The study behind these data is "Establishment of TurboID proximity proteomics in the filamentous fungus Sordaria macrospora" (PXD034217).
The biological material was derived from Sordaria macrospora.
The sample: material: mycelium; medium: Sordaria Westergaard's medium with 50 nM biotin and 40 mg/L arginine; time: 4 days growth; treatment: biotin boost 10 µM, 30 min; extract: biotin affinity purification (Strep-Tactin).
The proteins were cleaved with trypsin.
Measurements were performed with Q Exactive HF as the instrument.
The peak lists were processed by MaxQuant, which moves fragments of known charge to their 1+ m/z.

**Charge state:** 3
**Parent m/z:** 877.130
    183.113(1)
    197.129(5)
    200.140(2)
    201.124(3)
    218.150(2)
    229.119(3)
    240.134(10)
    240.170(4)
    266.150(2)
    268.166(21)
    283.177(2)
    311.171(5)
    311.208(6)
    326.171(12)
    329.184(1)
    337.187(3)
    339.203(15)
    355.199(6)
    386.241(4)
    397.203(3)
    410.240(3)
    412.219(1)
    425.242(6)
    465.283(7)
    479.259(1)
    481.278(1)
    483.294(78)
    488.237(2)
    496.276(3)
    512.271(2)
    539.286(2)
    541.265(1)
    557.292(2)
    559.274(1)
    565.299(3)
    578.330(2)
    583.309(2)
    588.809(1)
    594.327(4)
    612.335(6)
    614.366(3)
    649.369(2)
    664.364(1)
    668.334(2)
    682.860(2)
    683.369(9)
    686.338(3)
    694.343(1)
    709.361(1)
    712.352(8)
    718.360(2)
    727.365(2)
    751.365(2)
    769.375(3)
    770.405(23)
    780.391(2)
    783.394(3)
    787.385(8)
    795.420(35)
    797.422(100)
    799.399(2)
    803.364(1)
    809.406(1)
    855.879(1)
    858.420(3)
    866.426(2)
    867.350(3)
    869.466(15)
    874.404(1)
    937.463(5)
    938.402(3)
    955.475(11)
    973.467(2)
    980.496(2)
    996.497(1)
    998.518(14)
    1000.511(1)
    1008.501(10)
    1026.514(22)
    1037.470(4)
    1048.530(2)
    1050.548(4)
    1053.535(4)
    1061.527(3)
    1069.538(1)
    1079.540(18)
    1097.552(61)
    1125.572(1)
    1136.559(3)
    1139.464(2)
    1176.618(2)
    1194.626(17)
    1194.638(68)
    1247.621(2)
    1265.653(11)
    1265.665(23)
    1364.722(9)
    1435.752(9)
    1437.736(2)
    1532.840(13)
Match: EVAKEETPAAAPAVAPVEVSAEPPAAK (0.99)
Elemental formula: C116H189N29O40; Explained intensity: 66%; Species: Sordaria macrospora; Neutral mass: 2628.368 Da; Order not shown by the fragments: E1-V2, A3-E5, P8-A9, P12-V14, P16-V17, P24-A25, A26-K27
Peak identities:
483.294: y(5)
1194.638: y(12)
1097.552: b(11)
770.405: y(8)
1265.665: y(13)
1026.514: b(10)
268.166: int. PAV
1079.540: b(11)-H2O
869.466: y(9)
339.203: int. APAV
998.518: y(10)
1532.840: y(16)
326.171: int. PVE
955.475: b(9)
240.134: int. PAA
1008.501: b(10)-H2O
1435.752: b(15)
1364.722: b(14)
683.369: y(7)
787.385: b(7)
612.335: y(6)
425.242: int. PVEV
937.463: b(9)-H2O
311.171: int. PAAA
197.129: int. PV
594.327: y(6)-H2O
386.241: y(4)
410.240: b(4)-H2O
769.375: b(7)-H2O
201.124: a(2)
337.187: int. PPAA
229.119: b(2)
686.338: b(6)
1247.621: b(13)-H2O
583.309: int. PVEVSA
266.150: int. PPA
682.860: b(14)^2
866.426: b(8)-H2O
200.140: y(2)-H2O
488.237: int. KEET
1176.618: y(12)-H2O
668.334: b(6)-H2O
512.271: int. PVEVS
218.150: y(2)
557.292: b(5)
539.286: b(5)-H2O
329.184: int. AKE
479.259: int. PAAAPA